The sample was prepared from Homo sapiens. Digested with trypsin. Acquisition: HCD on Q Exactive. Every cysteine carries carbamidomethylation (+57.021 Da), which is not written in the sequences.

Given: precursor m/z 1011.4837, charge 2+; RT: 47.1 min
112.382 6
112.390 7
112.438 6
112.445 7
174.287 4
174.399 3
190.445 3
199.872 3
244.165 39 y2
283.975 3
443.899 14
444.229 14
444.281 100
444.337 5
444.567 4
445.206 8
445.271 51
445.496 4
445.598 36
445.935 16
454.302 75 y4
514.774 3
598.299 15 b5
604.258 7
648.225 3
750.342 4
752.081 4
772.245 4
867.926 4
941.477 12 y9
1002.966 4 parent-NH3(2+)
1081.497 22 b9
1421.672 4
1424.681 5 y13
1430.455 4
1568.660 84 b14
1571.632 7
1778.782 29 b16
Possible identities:
1) SRQPEPEQEPGMSDPLPK (60%)